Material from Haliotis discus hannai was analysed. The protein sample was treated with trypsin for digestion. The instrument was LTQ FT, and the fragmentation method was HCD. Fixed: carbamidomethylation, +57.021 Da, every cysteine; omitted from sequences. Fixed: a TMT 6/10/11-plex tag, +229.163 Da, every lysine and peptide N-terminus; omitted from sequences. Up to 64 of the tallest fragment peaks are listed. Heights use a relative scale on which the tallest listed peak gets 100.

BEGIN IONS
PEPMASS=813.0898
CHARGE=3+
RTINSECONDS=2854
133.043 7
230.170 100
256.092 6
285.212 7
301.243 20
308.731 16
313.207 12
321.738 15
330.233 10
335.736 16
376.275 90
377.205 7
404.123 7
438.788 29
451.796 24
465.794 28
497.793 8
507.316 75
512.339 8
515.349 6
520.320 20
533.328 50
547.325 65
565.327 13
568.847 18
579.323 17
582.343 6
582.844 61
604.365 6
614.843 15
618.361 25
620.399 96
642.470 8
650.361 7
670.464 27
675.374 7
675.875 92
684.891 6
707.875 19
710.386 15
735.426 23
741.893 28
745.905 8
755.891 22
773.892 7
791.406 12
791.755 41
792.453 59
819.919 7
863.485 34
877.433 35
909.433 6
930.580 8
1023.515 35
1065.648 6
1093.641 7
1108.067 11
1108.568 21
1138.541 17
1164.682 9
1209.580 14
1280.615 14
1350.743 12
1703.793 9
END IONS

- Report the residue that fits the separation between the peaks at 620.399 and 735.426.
  Measured gap 115.027 versus residue mass 115.027: a match to aspartate (D).

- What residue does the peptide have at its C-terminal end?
  Lysine (K)

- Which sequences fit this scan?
  M(ox)KPYYAADCAGDLMK (0.99)

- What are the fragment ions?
  230.170,cleaved tag
620.399,y3
376.275,y1
507.316,y2
792.453,y5
791.755,precursor-CH4SO+++
1023.515,y7
863.485,y6
670.464,b2-CH4SO
735.426,y4
707.875,b8++
1138.541,y8
579.323,b5++
614.843,b6++
1280.615,y10
1209.580,y9
1350.743,b8-CH4SO
1164.682,b6-CH4SO
1703.793,y13
930.580,b4-CH4SO
497.793,b4++
1093.641,b5-CH4SO
377.205,b1
133.043,immonium C(cam)
650.361,b7++
404.123,int. DCAG
909.433,b12++